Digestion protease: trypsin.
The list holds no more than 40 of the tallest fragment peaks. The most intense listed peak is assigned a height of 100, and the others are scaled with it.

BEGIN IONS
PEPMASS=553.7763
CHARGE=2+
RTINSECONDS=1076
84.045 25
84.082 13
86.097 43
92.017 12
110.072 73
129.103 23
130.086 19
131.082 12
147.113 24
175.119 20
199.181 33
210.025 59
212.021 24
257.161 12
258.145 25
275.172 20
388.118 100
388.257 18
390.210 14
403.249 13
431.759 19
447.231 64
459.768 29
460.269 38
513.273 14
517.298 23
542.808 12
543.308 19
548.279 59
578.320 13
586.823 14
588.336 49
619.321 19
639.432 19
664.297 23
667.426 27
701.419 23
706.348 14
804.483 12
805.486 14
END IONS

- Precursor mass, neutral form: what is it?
  1105.538 Da, found by subtracting 1.00728 from the m/z and multiplying the difference by 2.

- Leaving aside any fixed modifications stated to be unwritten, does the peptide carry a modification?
  Yes, record oxidation on M3.

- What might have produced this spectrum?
  - EEM(ox)LAEIQK [99%]

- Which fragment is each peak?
  b3-H2O 388.118 | y5 588.336 | L/I immonium 86.097 | y2-NH3 258.145 | E-H2O immonium 84.045 | y1 147.113 | y4 517.298 | y1-H2O 129.103 | y6 701.419 | y2 275.172 | y1-NH3 130.086 | y3 388.257 | K-NH3 immonium 84.082 | y2-H2O 257.161

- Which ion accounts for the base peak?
  m/z 388.118 = b3-H2O; the first 3 residues (EEM), charge 1+ after loss of water.

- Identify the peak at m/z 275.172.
  At m/z 275.172: y2, corresponding to the last 2 residues (QK), charge 1+.

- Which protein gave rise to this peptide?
  Small ribosomal subunit protein uS2 (rpsB, P56009, Helicobacter pylori), residues 249 to 257.

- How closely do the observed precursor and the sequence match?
  The theoretical value, m/z 553.7735, yields a relative error of +5.0 ppm.